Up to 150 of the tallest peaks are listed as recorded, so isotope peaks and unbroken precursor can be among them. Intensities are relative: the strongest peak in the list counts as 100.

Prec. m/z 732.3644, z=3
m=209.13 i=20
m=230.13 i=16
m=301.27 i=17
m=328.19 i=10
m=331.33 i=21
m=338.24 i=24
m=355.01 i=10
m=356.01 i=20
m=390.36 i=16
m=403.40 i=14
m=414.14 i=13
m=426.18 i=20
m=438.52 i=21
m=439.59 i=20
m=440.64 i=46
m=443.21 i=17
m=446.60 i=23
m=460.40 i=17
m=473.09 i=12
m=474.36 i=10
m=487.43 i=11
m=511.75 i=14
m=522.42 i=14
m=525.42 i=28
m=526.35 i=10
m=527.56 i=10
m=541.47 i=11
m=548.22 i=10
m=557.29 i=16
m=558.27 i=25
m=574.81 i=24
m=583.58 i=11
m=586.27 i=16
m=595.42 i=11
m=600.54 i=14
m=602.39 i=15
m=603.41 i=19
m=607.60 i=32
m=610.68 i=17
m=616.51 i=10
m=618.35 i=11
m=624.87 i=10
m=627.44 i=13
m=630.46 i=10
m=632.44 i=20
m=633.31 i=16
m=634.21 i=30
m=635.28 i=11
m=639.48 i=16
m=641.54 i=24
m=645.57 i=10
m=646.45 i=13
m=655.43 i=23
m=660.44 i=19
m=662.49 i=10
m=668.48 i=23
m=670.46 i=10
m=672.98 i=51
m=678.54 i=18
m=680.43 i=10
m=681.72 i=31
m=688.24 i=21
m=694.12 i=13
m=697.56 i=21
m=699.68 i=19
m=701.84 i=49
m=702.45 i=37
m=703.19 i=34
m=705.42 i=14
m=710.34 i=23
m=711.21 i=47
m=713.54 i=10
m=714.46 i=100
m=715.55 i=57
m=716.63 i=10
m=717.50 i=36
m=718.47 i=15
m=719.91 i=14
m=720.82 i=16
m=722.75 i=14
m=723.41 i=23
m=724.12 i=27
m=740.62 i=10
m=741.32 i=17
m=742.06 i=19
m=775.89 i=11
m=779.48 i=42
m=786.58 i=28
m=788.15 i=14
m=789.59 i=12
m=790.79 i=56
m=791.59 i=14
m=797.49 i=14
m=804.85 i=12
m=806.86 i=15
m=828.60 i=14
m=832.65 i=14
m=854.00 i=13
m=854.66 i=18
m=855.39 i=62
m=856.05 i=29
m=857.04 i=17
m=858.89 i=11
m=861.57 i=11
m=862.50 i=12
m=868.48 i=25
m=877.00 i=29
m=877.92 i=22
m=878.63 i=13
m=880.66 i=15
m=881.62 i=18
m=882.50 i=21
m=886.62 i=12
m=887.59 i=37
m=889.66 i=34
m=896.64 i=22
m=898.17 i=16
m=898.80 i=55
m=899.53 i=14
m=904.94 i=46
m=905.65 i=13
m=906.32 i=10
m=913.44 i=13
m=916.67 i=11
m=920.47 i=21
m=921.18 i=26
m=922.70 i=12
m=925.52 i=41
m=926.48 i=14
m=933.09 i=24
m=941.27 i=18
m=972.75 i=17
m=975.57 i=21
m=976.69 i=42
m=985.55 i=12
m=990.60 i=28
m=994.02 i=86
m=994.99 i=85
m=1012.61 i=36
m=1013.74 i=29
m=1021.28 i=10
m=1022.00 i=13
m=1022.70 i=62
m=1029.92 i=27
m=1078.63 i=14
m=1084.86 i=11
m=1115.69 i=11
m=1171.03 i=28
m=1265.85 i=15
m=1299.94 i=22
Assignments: y3 = 331.33; y4 = 525.42; y7 = 868.48; y8 = 925.52; y9 = 1012.61; y16^2 = 828.60; y17^2 = 877.00; y18^2 = 920.47; y19^2 = 994.02; b2 = 209.13; b4 = 443.21; b7 = 710.34; b8 = 797.49; b18^2 = 933.09; b19^2 = 976.69; a3 = 328.19; y4+i = 526.35; y8+i = 926.48; y9+i = 1013.74
Best candidate: HAFSPVASVESASGETLH(cam)SPK, favoured, 80%; HAFSPVASVESASGE(cam)TLHSPK, outside chance, 5%
The peaks do not settle the modification site.
Neutral mass: 2194.071 Da

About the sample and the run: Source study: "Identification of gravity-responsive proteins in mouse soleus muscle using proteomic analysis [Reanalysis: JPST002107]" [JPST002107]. The sample derives from Mus musculus. The proteins were cleaved with trypsin. MS instrument: LTQ Orbitrap Elite | fragmentation: CID. Low-resolution MS/MS; allow 0.5 m/z on fragment masses.